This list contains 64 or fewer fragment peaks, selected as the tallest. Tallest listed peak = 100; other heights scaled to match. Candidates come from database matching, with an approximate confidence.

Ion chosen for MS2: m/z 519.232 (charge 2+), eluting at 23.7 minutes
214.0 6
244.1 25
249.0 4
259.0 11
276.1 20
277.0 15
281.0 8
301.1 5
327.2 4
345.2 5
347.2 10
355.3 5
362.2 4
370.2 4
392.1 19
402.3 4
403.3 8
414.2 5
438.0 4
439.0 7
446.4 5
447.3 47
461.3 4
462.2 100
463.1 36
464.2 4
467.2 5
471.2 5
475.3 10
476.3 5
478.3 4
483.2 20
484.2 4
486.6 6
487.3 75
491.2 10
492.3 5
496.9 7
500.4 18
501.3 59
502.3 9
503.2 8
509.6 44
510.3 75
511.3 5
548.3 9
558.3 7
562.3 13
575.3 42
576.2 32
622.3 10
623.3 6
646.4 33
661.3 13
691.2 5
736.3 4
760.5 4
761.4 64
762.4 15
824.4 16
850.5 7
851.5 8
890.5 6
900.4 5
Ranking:
1. M(ox)EDALN(deam)ATR (near certain)
Modified residues: oxidation on M1 and deamidation on N6; Order taken from the database: T8-R9
Matched peaks:
- a2, 249.0
- b2-H2O, 259.0
- y2, 276.1
- y3, 347.2
- b3, 392.1
- y4, 462.2
- precursor-H2O²⁺, 510.3
- a5, 548.3
- y5, 575.3
- y6, 646.4
- b6, 691.2
- y7, 761.4
- b7, 762.4
- y8, 890.5

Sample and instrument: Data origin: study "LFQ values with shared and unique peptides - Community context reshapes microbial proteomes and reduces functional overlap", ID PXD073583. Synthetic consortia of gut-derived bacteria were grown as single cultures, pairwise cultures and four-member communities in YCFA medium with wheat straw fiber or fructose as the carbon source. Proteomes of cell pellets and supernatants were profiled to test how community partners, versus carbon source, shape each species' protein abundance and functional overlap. Cell pellets sonicated, proteins separated by SDS-PAGE with in-gel digestion, or S-Trap plus basic pH reversed-phase fractionation for pairwise pellets; supernatants enriched with StrataClean beads then gel. C18 nanoLC, CID data-dependent MS/MS on LTQ Orbitrap, Velos Pro or Elite. Experimental condition: medium: YCFA medium. Cleavage enzyme: trypsin. Fragmentation was carried out by CID. Low-resolution MS/MS; allow 0.5 m/z on fragment masses.